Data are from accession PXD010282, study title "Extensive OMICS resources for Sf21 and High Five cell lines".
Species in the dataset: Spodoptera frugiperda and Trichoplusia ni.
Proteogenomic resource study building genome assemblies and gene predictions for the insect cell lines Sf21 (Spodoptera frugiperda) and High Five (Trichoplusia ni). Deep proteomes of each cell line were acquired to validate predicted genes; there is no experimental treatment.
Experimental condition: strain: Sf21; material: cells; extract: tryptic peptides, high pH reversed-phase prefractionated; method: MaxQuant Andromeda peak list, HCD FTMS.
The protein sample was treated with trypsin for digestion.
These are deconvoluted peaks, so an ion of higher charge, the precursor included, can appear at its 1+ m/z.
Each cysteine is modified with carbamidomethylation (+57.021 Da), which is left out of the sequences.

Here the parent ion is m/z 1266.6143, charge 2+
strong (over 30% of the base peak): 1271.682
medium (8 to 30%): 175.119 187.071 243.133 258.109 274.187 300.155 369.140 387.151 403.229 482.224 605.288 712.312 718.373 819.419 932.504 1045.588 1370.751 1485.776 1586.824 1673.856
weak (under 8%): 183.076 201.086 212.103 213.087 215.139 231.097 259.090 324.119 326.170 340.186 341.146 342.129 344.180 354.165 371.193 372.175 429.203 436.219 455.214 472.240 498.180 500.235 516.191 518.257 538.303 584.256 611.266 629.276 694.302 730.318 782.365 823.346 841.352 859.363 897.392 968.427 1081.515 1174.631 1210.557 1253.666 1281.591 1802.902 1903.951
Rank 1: EAGELETESTDVPELLTLSDEVR, 99%
Formula: C106H174N26O45
Explained intensity: 86%
Bonds covered: 21 of 22
Observed mass: 2531.214 Da
Peaks accounted for:
175.12,y1
274.19,y2
403.23,y3
518.26,y4
605.29,y5
718.37,y6
819.42,y7
932.50,y8
1045.59,y9
1174.63,y10
1271.68,y11
1370.75,y12
1485.78,y13
1586.82,y14
1673.86,y15
1802.90,y16
1903.95,y17
201.09,b2
258.11,b3
387.15,b4
500.24,b5
629.28,b6
730.32,b7
859.36,b8
1253.67,y11-H2O
183.08,b2-H2O
369.14,b4-H2O
482.22,b5-H2O
611.27,b6-H2O
712.31,b7-H2O
841.35,b8-H2O
472.24,a5
187.07,internal GE
213.09,internal ET-H2O
215.14,internal LT
231.10,internal ET
243.13,internal EL
300.16,internal GEL
326.17,internal VPE
340.19,internal PEL
344.18,internal LET
354.17,internal ELE-H2O
371.19,internal AGEL
372.18,internal ELE